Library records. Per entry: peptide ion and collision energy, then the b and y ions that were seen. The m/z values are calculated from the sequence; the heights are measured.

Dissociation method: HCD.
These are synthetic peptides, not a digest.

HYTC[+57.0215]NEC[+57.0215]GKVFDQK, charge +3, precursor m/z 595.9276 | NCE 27
m_z:147.113; intensity:8; annotation:y1
m_z:275.171; intensity:27; annotation:y2
m_z:301.130; intensity:24; annotation:b2
m_z:338.629; intensity:1; annotation:b5^2+
m_z:390.198; intensity:4; annotation:y3
m_z:403.150; intensity:5; annotation:b6^2+
m_z:491.245; intensity:5; annotation:y8^2+
m_z:537.267; intensity:8; annotation:y4
m_z:562.208; intensity:2; annotation:b4
m_z:575.724; intensity:3; annotation:b9^2+
m_z:625.258; intensity:16; annotation:b10^2+
m_z:636.335; intensity:9; annotation:y5
m_z:676.251; intensity:7; annotation:b5
m_z:692.803; intensity:5; annotation:y11^2+
m_z:698.792; intensity:7; annotation:b11^2+
m_z:743.327; intensity:33; annotation:y12^2+
m_z:756.306; intensity:100; annotation:b12^2+
m_z:805.293; intensity:11; annotation:b6
m_z:820.335; intensity:5; annotation:b13^2+
m_z:821.452; intensity:8; annotation:y7
m_z:824.858; intensity:30; annotation:y13^2+
m_z:965.324; intensity:5; annotation:b7
m_z:981.482; intensity:5; annotation:y8
m_z:1022.345; intensity:7; annotation:b8
m_z:1150.440; intensity:1; annotation:b9

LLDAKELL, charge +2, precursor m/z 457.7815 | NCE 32
m_z:132.102; intensity:32; annotation:y1
m_z:227.175; intensity:46; annotation:b2
m_z:245.186; intensity:6; annotation:y2
m_z:342.202; intensity:15; annotation:b3
m_z:413.239; intensity:6; annotation:b4
m_z:502.324; intensity:37; annotation:y4
m_z:573.361; intensity:32; annotation:y5
m_z:670.377; intensity:63; annotation:b6
m_z:688.388; intensity:100; annotation:y6
m_z:783.461; intensity:18; annotation:b7
m_z:801.472; intensity:38; annotation:y7

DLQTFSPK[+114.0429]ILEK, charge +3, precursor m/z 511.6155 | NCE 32
m_z:147.113; intensity:29; annotation:y1
m_z:229.118; intensity:33; annotation:b2
m_z:276.155; intensity:28; annotation:y2
m_z:357.177; intensity:10; annotation:b3
m_z:372.734; intensity:2; annotation:y5^2+
m_z:389.239; intensity:33; annotation:y3
m_z:421.261; intensity:100; annotation:y6^2+
m_z:458.225; intensity:7; annotation:b4
m_z:464.777; intensity:34; annotation:y7^2+
m_z:502.324; intensity:31; annotation:y4
m_z:538.311; intensity:6; annotation:y8^2+
m_z:588.835; intensity:3; annotation:y9^2+
m_z:692.325; intensity:2; annotation:b6
m_z:744.461; intensity:14; annotation:y5
m_z:841.514; intensity:100; annotation:y6
m_z:928.546; intensity:60; annotation:y7
m_z:1075.615; intensity:19; annotation:y8
m_z:1176.662; intensity:4; annotation:y9

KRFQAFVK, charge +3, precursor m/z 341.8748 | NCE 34
m_z:147.113; intensity:100; annotation:y1
m_z:197.128; intensity:3; annotation:y3^2+
m_z:216.640; intensity:28; annotation:b3^2+
m_z:246.181; intensity:41; annotation:y2
m_z:280.669; intensity:3; annotation:b4^2+
m_z:285.203; intensity:6; annotation:b2
m_z:316.187; intensity:6; annotation:b5^2+
m_z:389.722; intensity:1; annotation:b6^2+
m_z:393.250; intensity:21; annotation:y3
m_z:432.272; intensity:22; annotation:b3
m_z:448.261; intensity:7; annotation:y7^2+
m_z:464.287; intensity:18; annotation:y4
m_z:560.330; intensity:13; annotation:b4
m_z:631.367; intensity:21; annotation:b5
m_z:778.436; intensity:10; annotation:b6

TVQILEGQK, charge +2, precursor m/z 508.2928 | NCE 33
m_z:147.113; intensity:51; annotation:y1
m_z:201.123; intensity:64; annotation:b2
m_z:275.171; intensity:5; annotation:y2
m_z:329.182; intensity:27; annotation:b3
m_z:332.193; intensity:46; annotation:y3
m_z:442.266; intensity:8; annotation:b4
m_z:461.235; intensity:48; annotation:y4
m_z:574.320; intensity:70; annotation:y5
m_z:687.404; intensity:63; annotation:y6
m_z:815.462; intensity:100; annotation:y7